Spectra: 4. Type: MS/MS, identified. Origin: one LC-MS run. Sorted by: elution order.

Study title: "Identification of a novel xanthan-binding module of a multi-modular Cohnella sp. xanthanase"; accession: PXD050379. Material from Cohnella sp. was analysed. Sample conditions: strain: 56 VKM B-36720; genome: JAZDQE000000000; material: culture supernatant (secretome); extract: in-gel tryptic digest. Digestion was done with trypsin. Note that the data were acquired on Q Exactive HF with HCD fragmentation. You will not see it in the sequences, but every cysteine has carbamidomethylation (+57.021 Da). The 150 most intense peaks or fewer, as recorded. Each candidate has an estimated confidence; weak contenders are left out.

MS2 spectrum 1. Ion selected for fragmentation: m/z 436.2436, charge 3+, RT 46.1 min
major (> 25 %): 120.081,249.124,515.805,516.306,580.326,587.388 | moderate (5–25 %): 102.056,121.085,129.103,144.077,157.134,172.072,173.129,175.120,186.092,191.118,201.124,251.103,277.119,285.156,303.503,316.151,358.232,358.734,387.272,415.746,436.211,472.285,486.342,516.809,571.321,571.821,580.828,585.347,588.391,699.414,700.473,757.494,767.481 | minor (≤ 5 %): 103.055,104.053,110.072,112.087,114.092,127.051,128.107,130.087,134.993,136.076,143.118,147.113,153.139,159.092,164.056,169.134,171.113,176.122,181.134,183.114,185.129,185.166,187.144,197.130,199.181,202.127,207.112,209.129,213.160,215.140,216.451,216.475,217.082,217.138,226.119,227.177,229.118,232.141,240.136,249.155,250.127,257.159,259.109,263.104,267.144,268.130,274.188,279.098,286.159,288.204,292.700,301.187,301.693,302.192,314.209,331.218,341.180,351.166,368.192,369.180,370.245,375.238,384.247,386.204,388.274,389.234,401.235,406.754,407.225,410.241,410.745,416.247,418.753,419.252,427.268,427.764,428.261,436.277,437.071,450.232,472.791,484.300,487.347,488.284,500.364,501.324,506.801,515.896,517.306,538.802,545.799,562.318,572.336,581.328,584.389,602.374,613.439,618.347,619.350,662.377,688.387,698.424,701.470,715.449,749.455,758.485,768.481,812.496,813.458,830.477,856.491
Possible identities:
* FESIDITGIRR - 99%
Intensity explained: 56%; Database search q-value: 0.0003; Order not fixed by the main ion series: G8-I9
Peak assignments: 120.081 F immonium | 515.805 y9++ | 516.306 y9++ 13C | 249.124 a2 | 580.326 y10++ | 358.232 y6++ | 175.120 y1 | 571.321 y10-H2O++ | 580.828 y10++ 13C | 173.129 int SI-CO | 277.119 b2 | 201.124 int SI | 358.734 y6++ 13C | 415.746 y7++ | 121.085 F immonium 13C | 516.809 y9++ 13C2 | 472.285 y8++ | 571.821 y10-H2O++ 13C | 102.056 E immonium | 585.347 y5-NH3 | 316.151 int SID | 602.374 y5 | 581.328 y10++ 13C2 | 215.140 int IT | 813.458 y7-NH3 | 250.127 a2 13C | 517.306 y9++ 13C3 | 112.087 R-NH3 immonium | 143.118 int GI-CO | 472.791 y8++ 13C | 416.247 y7++ 13C | 506.801 y9-H2O++ | 501.324 y4 | 171.113 int GI | 229.118 int ID | 484.300 y4-NH3 | 202.127 int SI 13C | 301.693 y5++ | 259.109 b2-H2O | 187.144 int IT-CO | 183.114 int SI-H2O | 197.130 int IT-H2O | 331.218 y2 | 176.122 y1 13C | 302.192 y5++ 13C | 217.082 int ES | 428.261 int TGIR
Likely co-fragmented peptide: NGLTVLVR, charge 2, m/z 436.27; its peaks: 172.072 b2 | 274.188 y2 | 285.156 b3 | 386.204 b4 | 387.272 y3 | 486.342 y4 | 587.388 y5 | 700.473 y6 | 757.494 y7

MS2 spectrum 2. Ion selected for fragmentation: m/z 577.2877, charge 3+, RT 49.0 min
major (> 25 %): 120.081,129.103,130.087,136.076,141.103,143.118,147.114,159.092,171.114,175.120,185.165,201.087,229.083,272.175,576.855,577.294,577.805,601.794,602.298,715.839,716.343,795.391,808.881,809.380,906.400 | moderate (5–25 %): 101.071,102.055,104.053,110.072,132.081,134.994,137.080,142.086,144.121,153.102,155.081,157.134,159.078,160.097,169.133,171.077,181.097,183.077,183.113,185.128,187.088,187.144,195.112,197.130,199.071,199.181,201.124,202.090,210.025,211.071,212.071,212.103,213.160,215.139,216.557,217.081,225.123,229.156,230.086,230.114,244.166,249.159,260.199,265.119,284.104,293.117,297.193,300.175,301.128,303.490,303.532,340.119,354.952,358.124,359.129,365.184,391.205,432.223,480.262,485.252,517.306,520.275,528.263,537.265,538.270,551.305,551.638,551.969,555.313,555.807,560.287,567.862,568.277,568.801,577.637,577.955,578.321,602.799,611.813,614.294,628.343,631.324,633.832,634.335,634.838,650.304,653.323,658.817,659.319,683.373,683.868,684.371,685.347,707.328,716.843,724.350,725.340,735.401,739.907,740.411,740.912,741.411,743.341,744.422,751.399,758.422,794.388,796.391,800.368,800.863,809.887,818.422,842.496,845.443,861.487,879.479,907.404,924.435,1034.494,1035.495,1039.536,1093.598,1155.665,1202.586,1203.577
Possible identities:
* IWNNPAKYEEYFR - 99%
Intensity explained: 33%; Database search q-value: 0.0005; Order not fixed by the main ion series: P5-A6, Y11-F12
Peak assignments: 136.076 Y immonium | 809.380 y12++ 13C | 808.881 y12++ | 906.400 y6 | 715.839 y11++ | 601.794 y9++ | 120.081 F immonium | 272.175 a2 | 159.092 W immonium | 716.343 y11++ 13C | 175.120 y1 | 602.298 y9++ 13C | 300.175 b2 | 809.887 y12++ 13C2 | 743.341 y5 | 907.404 y6 13C | 658.817 y10++ | 1202.586 y9 | 102.055 E immonium | 614.294 y4 | 716.843 y11++ 13C2 | 800.368 y12-NH3++ | 1034.494 y7 | 707.328 y11-NH3++ | 297.193 int PAK | 800.863 y12-NH3++ 13C | 659.319 y10++ 13C | 485.252 y3 | 602.799 y9++ 13C2 | 1035.495 y7 13C | 528.263 b4 | 650.304 y10-NH3++ | 137.080 Y immonium 13C

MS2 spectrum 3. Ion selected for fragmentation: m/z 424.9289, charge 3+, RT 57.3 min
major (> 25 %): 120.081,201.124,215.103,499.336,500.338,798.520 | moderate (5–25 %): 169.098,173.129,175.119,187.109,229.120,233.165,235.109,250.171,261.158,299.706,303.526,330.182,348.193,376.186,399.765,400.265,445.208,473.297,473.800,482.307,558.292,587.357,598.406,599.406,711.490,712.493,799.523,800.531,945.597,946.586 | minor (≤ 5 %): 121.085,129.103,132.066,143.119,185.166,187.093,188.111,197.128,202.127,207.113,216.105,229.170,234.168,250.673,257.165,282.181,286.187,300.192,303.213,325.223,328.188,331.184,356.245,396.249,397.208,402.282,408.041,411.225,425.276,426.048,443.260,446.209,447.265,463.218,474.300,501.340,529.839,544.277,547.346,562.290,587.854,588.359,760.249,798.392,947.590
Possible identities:
* VDLFSLVPVKR - 99%
Intensity explained: 86%; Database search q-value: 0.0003; Order not fixed by the main ion series: none
Peak assignments: 499.336 y4 | 798.520 y7 | 120.081 F immonium | 201.124 int SL | 500.338 y4 13C | 215.103 b2 | 187.109 a2 | 598.406 y5 | 250.171 y4++ | 799.523 y7 13C | 473.297 y8++ | 330.182 int LFS-H2O | 233.165 int LF-CO | 711.490 y6 | 175.119 y1 | 229.120 int DL | 945.597 y8 | 399.765 y7++ | 348.193 int LFS | 473.800 y8++ 13C | 599.406 y5 13C | 235.109 int FS | 587.357 y10++ | 261.158 int LF | 400.265 y7++ 13C | 173.129 int SL-CO | 299.706 y5++ | 376.186 int DLF | 800.531 y7 13C2 | 712.493 y6 13C | 482.307 y4-NH3 | 250.673 y4++ 13C | 207.113 int FS-CO | 328.188 b3 | 587.854 y10++ 13C | 402.282 y3 | 234.168 int LF-CO 13C | 463.218 int DLFS | 303.213 y2 | 300.192 a3 | 356.245 y6++ | 501.340 y4 13C2 | 121.085 F immonium 13C | 331.184 int LFS-H2O 13C | 588.359 y10++ 13C2 | 286.187 y2-NH3 | 202.127 int SL 13C | 529.839 y9++ | 325.223 int PVK | 474.300 y8++ 13C2 | 544.277 b5-H2O | 216.105 b2 13C | 562.290 b5 | 188.111 a2 13C | 197.128 int VP

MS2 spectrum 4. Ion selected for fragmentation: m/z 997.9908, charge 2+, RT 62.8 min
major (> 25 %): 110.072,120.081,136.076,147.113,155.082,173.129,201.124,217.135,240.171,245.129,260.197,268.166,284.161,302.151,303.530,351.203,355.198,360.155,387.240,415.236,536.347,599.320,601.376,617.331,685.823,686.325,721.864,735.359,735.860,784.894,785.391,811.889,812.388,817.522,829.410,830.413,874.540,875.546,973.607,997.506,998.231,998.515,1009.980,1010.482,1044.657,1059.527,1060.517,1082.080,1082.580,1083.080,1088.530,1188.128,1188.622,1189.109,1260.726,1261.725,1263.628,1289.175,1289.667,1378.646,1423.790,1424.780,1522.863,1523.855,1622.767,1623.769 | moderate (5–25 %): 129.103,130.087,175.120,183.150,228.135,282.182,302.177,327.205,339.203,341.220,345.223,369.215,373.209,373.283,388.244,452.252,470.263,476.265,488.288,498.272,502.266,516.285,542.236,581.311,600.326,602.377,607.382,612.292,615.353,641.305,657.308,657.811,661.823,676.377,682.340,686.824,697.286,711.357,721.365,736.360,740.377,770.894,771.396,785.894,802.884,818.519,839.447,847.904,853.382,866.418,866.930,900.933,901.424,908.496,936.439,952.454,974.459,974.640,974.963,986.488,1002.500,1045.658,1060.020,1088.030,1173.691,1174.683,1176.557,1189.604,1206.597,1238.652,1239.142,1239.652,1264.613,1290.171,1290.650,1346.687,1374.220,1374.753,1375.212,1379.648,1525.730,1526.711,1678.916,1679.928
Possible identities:
* TVTAPFDGFGYYTVMGLR - 99%
Intensity explained: 26%; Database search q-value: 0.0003; Order not fixed by the main ion series: T1-V2, T13-V14, G16-L17
Peak assignments: 1622.767 y14 | 811.889 y14++ | 1059.527 y9 | 812.388 y14++ 13C | 1623.769 y14 13C | 201.124 b2 | 1263.628 y11 | 284.161 b3-H2O | 355.198 b4-H2O | 173.129 a2 | 120.081 F immonium | 136.076 Y immonium | 1378.646 y12 | 360.155 int PFD | 599.320 b6-H2O | 617.331 b6 | 1002.500 y8 | 839.447 y7 | 302.177 b3 | 369.215 int VTAP | 476.265 y4 | 470.263 b5 | 1206.597 y10 | 936.439 b9 | 1379.648 y12 13C | 1525.730 y13 | 345.223 y3 | 676.377 y6 | 452.252 b5-H2O | 600.326 b6-H2O 13C | 175.120 y1 | 802.884 y14-H2O++ | 373.209 b4